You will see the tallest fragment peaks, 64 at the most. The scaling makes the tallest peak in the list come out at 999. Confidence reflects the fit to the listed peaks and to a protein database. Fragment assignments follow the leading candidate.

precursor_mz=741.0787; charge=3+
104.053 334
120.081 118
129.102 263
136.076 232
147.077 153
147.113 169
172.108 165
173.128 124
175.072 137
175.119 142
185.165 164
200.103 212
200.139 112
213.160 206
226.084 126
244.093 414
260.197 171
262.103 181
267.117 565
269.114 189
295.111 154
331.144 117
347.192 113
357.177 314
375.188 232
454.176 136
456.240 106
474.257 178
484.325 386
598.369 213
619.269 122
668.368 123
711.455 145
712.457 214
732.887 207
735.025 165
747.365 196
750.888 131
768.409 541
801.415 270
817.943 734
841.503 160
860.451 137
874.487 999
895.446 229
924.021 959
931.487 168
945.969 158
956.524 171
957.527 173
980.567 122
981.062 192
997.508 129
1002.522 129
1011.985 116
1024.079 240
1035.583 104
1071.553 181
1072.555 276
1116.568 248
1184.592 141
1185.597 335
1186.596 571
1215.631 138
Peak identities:
- y1, 147.11
- y2, 260.20
- y9, 1035.58
- y12++, 668.37
- y13++, 732.89
- y14++, 768.41
- y15++, 817.94
- y16++, 874.49
- y17++, 924.02
- y18++, 980.57
- y19++, 1024.08
- b2, 175.07
- b3, 262.10
- b4, 375.19
- b5, 474.26
- y1-H2O, 129.10
- b3-H2O, 244.09
- b4-H2O, 357.18
- a2, 147.08
- a4, 347.19
- internal IV-CO, 185.17
- internal IV, 213.16
- Imm-F, 120.08
- y18++ isotope, 981.06
Sequence: SSSIVIVAEGDKTGKNVFELK [high]
Mods: none
Formula: C98H165N25O33
Calculated mass: 2220.2002 Da
Precursor mass error: +6.3 ppm
Protein match: ATP-dependent 6-phosphofructokinase (pfkA, F0RIS0)
Protein positions: 219-239
Precursor neutral mass: 2220.214 Da
Order taken from the database: G10-K12, T13-E19
Probable co-eluting peptide: MYNDDELNPVLR, charge 2, m/z 739.85; its peaks: y1 175.12, b2 295.11, y4 484.33, y5 598.37, y6 711.46, y10 1184.59

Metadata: Organisms in this study: Cellulophaga lytica and Pseudosulfitobacter pseudonitzschiae. Recorded for this sample: material: cells from agar colonies; medium: RMAR agar (1.2% agar). Digestion: trypsin. Fragmentation: HCD; instrument: Orbitrap Exploris 480.